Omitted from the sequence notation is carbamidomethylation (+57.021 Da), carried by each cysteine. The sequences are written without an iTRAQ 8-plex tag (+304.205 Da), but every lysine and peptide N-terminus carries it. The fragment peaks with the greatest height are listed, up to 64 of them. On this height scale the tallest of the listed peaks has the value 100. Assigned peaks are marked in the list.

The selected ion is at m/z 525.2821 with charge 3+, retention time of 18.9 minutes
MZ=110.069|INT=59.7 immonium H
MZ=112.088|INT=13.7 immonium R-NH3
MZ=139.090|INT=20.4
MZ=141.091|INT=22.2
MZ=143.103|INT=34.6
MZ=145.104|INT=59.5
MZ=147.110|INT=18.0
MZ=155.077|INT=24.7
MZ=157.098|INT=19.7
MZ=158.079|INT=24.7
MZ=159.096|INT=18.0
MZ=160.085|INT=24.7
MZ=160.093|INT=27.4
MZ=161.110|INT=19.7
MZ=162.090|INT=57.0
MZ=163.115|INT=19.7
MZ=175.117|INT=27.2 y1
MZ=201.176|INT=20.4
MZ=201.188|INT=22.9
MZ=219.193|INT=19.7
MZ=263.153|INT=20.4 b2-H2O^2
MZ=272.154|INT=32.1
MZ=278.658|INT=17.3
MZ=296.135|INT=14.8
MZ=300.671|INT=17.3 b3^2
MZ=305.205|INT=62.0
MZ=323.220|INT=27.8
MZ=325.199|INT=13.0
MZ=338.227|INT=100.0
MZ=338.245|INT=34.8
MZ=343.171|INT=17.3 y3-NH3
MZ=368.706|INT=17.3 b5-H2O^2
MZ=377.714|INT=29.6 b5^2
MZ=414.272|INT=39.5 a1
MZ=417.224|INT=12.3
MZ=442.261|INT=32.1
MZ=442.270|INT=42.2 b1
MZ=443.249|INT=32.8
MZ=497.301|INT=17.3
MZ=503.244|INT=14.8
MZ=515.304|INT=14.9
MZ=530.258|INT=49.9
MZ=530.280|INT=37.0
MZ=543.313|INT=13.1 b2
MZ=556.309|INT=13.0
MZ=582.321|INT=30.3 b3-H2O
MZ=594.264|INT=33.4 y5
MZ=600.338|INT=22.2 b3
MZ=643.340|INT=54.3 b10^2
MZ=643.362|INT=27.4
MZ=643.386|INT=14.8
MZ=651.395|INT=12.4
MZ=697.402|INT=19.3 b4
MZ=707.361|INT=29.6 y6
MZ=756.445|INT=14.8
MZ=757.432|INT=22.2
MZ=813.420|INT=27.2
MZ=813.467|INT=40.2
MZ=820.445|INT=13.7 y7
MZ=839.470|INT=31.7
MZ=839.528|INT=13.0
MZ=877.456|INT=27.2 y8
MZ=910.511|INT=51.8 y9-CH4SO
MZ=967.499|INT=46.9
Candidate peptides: {"HTGPGLLSM[Oxidation]ANR": "99%"}
Modifications: oxidation on M9
Elemental formula: C59[13C]7H112N21[15N]O20S
Share of listed intensity explained: 32%
Bond coverage: 9 of 11
From protein: RAN binding protein 2 (RANBP2, A0ABI7W1R7)
Residues: 2997-3008
Precursor neutral mass: 1572.824 Da
Stretches of unproven order: S8-A10

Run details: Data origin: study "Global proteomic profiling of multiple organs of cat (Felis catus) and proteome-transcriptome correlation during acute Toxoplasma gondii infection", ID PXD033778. Sampled organism(s): Felis catus. Digestion of the proteins employed trypsin. Mass spectrometer: TripleTOF 5600.